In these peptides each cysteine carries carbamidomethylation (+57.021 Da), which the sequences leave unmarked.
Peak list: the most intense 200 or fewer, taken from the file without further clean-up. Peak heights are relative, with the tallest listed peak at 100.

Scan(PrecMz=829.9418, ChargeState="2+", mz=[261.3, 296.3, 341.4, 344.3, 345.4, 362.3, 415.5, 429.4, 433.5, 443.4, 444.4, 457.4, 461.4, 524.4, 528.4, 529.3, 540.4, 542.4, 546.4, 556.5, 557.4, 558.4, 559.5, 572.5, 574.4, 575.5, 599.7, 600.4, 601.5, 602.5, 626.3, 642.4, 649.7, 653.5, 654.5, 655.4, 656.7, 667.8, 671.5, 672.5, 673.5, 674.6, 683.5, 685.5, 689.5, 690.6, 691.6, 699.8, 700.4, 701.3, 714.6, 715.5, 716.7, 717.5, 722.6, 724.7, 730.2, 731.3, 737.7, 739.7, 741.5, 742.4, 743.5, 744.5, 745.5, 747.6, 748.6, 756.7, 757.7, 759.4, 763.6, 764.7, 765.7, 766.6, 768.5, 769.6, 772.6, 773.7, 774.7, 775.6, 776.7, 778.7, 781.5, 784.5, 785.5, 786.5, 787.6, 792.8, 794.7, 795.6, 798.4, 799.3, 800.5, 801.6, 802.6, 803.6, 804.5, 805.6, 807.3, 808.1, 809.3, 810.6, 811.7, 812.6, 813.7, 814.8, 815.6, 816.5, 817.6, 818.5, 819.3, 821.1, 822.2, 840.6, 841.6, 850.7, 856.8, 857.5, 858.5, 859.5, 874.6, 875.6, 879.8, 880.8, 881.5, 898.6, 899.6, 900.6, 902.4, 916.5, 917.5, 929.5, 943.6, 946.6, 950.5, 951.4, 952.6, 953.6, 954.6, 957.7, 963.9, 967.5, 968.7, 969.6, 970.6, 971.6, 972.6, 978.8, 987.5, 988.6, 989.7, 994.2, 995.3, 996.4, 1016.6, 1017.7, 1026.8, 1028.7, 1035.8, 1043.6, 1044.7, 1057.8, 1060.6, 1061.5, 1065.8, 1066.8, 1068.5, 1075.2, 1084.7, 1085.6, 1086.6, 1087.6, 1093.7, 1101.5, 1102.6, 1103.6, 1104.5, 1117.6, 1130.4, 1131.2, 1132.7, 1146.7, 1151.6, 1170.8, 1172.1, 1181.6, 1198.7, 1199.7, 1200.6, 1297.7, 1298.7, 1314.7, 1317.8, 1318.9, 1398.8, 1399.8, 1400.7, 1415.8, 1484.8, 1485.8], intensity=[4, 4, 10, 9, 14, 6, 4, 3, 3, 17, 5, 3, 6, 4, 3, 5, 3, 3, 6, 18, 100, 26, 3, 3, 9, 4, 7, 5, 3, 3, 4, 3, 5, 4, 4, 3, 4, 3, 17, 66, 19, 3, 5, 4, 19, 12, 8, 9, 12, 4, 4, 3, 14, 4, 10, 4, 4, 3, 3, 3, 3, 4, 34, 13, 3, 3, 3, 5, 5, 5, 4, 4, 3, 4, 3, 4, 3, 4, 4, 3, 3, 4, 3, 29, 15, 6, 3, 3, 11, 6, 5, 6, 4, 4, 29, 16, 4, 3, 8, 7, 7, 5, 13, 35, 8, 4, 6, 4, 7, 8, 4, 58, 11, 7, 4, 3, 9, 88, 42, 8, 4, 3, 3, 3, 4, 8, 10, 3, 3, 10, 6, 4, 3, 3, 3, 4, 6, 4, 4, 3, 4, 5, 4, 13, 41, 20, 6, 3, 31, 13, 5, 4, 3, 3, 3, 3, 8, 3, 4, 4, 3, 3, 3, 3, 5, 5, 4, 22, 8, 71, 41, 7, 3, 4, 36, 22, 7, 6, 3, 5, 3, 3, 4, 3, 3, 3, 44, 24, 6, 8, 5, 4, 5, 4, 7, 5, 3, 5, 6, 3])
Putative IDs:
#1 FLTVLDINADPDGLR	99%
Cleavages seen: 11 of 14
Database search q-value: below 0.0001
Residues whose order the peaks leave open: F1-L2, P11-D12, G13-L14
Fragment annotation: 261.3 [b2], 344.3 [b3-H2O], 345.4 [y3], 362.3 [b3], 443.4 [b4-H2O], 444.4 [b4-H2O isotope], 461.4 [b4], 546.4 [a5], 556.5 [b5-H2O], 557.4 [y5], 558.4 [y5 isotope], 574.4 [b5], 575.5 [b5 isotope], 671.5 [b6-H2O], 672.5 [y6], 673.5 [y6 isotope], 689.5 [b6], 743.5 [y7], 744.5 [y7 isotope], 784.5 [b7-H2O], 785.5 [b7-H2O isotope], 802.6 [b7], 803.6 [b7 isotope], 821.1 [precursor-H2O²⁺], 857.5 [y8], 858.5 [y8 isotope], 898.6 [b8-H2O], 899.6 [b8-NH3], 900.6 [b8-NH3 isotope], 916.5 [b8], 917.5 [b8 isotope], 952.6 [y9-H2O], 969.6 [b9-H2O], 970.6 [y9], 971.6 [y9 isotope], 987.5 [b9], 988.6 [b9 isotope], 1084.7 [b10-H2O], 1085.6 [y10], 1086.6 [y10 isotope], 1102.6 [b10], 1103.6 [b10 isotope], 1198.7 [y11], 1297.7 [y12], 1298.7 [y12 isotope], 1314.7 [b12], 1398.8 [y13], 1399.8 [y13 isotope], 1484.8 [b14], 1485.8 [b14 isotope]

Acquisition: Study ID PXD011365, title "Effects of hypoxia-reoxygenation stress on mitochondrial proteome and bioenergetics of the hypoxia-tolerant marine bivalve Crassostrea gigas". Organism of origin: Magallana gigas. The sample: material: gill mitochondria; extract: phosphoprotein-enriched mitochondrial proteins. Digestion of the proteins employed trypsin. Fragment m/z values are accurate only to about 0.5.